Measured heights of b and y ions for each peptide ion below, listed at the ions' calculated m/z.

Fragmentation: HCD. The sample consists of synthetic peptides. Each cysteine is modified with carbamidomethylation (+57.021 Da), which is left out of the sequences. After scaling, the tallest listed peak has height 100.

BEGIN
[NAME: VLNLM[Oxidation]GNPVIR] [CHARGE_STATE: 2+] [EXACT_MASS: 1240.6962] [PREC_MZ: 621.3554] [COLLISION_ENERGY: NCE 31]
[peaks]
175.119/21.1 "y1"
213.160/51.0 "b2"
288.203/11.8 "y2"
327.203/53.3 "b3"
458.258/19.3 "y8^2"
484.324/54.2 "y4"
571.821/8.9 "y10^2"
598.367/14.4 "y5"
655.389/100.0 "y6"
802.424/92.0 "y7"
915.508/47.5 "y8"
1029.551/64.6 "y9"
END

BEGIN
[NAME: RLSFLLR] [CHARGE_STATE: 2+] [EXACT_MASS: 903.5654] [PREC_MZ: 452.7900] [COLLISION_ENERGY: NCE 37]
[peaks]
175.119/100.0 "y1"
270.192/2.7 "b2"
288.203/6.4 "y2"
309.192/0.3 "b5^2"
357.224/7.2 "b3"
401.287/4.6 "y3"
504.293/46.0 "b4"
548.355/7.5 "y4"
617.377/56.0 "b5"
635.388/43.4 "y5"
730.461/13.7 "b6"
748.472/32.6 "y6"
END

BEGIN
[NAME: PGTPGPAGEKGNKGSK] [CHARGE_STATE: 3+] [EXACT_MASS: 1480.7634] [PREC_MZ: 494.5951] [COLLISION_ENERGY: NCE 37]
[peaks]
147.113/14.4 "y1"
155.081/89.2 "b2"
234.145/12.1 "y2"
256.129/29.5 "b3"
291.166/16.9 "y3"
410.203/8.7 "b5"
452.746/11.1 "y9^2"
536.791/50.7 "y11^2"
565.302/42.6 "y12^2"
590.326/28.5 "y6"
596.309/6.6 "b13^2"
613.828/100.0 "y13^2"
718.421/18.4 "y7"
904.485/24.9 "y9"
975.522/15.3 "y10"
1072.575/10.1 "y11"
1129.596/22.7 "y12"
END

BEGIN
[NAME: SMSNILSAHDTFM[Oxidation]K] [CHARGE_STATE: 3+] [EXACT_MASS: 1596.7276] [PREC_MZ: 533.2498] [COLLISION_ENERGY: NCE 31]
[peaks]
147.113/18.4 "y1"
219.080/30.7 "b2"
294.148/9.9 "y2"
306.112/3.6 "b3"
397.679/8.1 "y6^2"
433.197/3.3 "y7^2"
441.217/3.0 "y3"
476.713/23.0 "y8^2"
533.255/59.0 "y9^2"
542.264/11.6 "y4"
589.797/28.5 "y10^2"
646.819/13.2 "y11^2"
657.291/15.1 "y5"
690.335/100.0 "y12^2"
755.855/3.3 "y13^2"
794.350/16.1 "y6"
865.387/33.5 "y7"
952.419/59.7 "y8"
1065.503/33.2 "y9"
END

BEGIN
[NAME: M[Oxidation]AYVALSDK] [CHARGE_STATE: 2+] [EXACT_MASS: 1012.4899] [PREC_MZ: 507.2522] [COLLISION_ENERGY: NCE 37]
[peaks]
147.113/41.6 "y1"
219.080/49.8 "b2"
262.140/41.1 "y2"
349.172/98.0 "y3"
382.143/46.1 "b3"
462.256/51.7 "y4"
481.212/3.9 "b4"
533.293/100.0 "y5"
552.249/2.7 "b5"
632.361/73.7 "y6"
795.425/49.3 "y7"
866.462/18.7 "y8"
END

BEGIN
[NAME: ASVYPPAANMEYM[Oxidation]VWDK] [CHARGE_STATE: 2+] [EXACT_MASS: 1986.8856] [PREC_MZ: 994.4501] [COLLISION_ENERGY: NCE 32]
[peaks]
147.113/11.2 "y1"
159.076/5.8 "b2"
258.145/23.4 "b3"
262.140/22.2 "y2"
421.208/2.5 "b4"
448.219/23.0 "y3"
547.287/6.6 "y4"
735.823/18.0 "y12^2"
784.350/100.0 "y13^2"
857.386/11.1 "y6"
986.429/4.9 "y7"
1117.469/2.8 "y8"
1231.512/8.8 "y9"
1302.549/9.2 "y10"
1373.586/6.5 "y11"
1470.639/19.9 "y12"
1567.692/33.4 "y13"
END

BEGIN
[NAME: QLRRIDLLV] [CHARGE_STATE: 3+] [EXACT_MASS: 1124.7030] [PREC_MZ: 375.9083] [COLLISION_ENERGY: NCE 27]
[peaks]
118.086/16.0 "y1"
231.170/0.7 "y2"
391.735/100.0 "b6^2"
448.277/52.6 "b7^2"
504.819/42.6 "b8^2"
END

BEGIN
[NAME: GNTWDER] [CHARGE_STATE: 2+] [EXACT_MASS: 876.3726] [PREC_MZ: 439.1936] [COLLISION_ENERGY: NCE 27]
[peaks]
172.072/42.2 "b2"
175.119/15.6 "y1"
273.119/14.3 "b3"
303.138/5.7 "y4^2"
304.162/88.1 "y2"
353.661/16.2 "y5^2"
419.188/100.0 "y3"
605.268/81.8 "y4"
706.315/68.3 "y5"
END

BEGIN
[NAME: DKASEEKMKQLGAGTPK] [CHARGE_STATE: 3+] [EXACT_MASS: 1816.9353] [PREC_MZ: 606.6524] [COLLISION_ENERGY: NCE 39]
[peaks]
147.113/44.7 "y1"
244.129/19.7 "b2"
244.166/100.0 "y2"
315.166/18.1 "b3"
345.213/3.0 "y3"
402.235/3.0 "y4"
473.272/4.0 "y5"
530.293/18.6 "y6"
643.377/12.8 "y7"
752.395/7.3 "y14^2"
771.436/10.5 "y8"
787.896/4.5 "b15^2"
787.914/4.5 "y15^2"
899.531/7.4 "y9"
1030.571/5.3 "y10"
END

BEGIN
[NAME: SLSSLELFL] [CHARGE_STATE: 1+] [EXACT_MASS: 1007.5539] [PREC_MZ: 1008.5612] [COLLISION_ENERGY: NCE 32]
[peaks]
201.123/100.0 "b2"
279.170/30.2 "y2"
288.155/40.7 "b3"
375.187/20.6 "b4"
488.271/8.5 "b5"
617.314/23.7 "b6"
877.467/8.1 "b8"
END